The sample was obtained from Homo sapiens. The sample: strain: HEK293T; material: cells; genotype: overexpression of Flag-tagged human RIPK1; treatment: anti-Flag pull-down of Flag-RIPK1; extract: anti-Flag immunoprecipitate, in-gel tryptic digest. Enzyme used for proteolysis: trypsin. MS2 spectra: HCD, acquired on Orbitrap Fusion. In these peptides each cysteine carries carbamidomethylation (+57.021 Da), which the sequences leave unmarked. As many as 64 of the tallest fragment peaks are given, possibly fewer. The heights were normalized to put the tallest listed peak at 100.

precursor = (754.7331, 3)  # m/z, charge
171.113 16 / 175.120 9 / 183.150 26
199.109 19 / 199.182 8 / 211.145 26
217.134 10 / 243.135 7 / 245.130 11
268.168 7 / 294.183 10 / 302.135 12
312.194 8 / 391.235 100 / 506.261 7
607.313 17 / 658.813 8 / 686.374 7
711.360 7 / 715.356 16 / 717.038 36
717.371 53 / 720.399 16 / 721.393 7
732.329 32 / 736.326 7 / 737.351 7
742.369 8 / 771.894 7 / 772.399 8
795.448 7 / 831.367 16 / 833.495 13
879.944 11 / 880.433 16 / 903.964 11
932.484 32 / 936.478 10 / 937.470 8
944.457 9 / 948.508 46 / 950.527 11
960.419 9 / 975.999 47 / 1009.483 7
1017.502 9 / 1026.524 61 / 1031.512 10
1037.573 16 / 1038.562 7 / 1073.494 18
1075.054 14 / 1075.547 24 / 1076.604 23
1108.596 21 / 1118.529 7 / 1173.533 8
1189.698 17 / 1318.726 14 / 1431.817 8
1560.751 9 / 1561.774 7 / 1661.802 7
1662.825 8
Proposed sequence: LPTSGGCSALELKDIITDPFK
Confidence: confident
Monoisotopic mass: 2261.1613 Da
Bonds covered: 17 of 20
Protein: Arsenite methyltransferase (AS3MT, Q9HBK9)
Protein positions: 328-348
Order taken from the database: G6-C7, S8-A9, F20-K21
Assigned peaks:
y3: 391.235
y19^2+: 1026.524
y20^3+ isotope: 717.371
y18^2+: 975.999
y8: 948.508
y20^3+: 717.038
y17^2+: 932.484
a2: 183.150
b2: 211.145
y20^2+ isotope: 1075.547
y9: 1076.604
int. PT: 199.109
b11: 1073.494
y10: 1189.698
y5: 607.313
y6: 720.399
int. PT-CO: 171.113
b14^2+: 715.356
b9: 831.367
y20^2+: 1075.054
y11: 1318.726
int. PF: 245.130
y16^2+: 903.964
y2: 294.183
int. PF-CO: 217.134
b18^2+: 936.478
b10: 944.457
y12: 1431.817
b3: 312.194
b15^2+ isotope: 772.399
y4: 506.261
b15^2+: 771.894
int. LE: 243.135
y14^2+: 795.448